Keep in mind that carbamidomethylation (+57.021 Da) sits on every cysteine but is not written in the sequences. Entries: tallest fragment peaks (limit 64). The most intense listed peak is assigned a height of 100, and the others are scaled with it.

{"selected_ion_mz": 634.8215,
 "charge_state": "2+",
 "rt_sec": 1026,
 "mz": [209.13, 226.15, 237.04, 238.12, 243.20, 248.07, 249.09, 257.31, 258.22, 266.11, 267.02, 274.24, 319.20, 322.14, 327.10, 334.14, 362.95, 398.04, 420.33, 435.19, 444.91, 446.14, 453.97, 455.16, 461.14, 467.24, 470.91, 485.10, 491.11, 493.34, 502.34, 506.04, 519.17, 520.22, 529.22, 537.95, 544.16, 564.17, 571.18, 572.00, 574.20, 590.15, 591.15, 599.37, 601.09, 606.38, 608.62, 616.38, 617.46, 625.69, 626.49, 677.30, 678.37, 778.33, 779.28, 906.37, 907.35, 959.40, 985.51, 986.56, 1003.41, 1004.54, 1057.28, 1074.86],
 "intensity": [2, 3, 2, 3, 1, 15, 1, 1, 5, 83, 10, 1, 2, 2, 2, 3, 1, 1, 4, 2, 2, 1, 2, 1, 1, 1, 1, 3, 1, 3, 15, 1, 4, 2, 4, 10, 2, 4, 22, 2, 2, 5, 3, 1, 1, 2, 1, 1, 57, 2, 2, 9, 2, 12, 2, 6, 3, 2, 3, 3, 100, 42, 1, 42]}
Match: GHAPQTSAVTSGR
Assignment confidence: 99%
Alternatives: -
Mods: none
Formula: C51H85N19O19
Theoretical neutral mass: 1267.6269 Da
Mass error: +1.2 ppm
Cleavages seen: 9 of 12
Neutral mass: 1267.628 Da
Order taken from the database: T10-R13
Assignments: y4 (420.33); y5 +V (519.17); y6 +A (590.15); y7 +S (677.30); y8 +T (778.33); y9 +Q (906.37); y10 +P (1003.41); y11 +A (1074.86); y11^2 (537.95); y12^2 +H (606.38); b3 +GHA (266.11); y10-H2O (985.51); y10-NH3 (986.56); y10-H2O^2 (493.34); b3-H2O (248.07); a3 (238.12); a6 (564.17); y10^2 or y5-NH3 (502.34); y5 isotope (520.22); y7 isotope (678.37); y8 isotope (779.28); y9 isotope (907.35); y10 isotope (1004.54)

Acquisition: Biological source: Bacillus subtilis subsp. subtilis NCIB 3610 = ATCC 6051 = DSM 10. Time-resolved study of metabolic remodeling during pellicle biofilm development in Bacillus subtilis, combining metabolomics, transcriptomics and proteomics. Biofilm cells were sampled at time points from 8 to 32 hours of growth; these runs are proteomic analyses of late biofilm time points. The sample: strain: NCIB 3610; material: pellicle biofilm cells; time: 28 h. The sample was digested using trypsin. Fragmentation type: HCD. Fragments were measured at unit resolution, so match them within 0.5 m/z.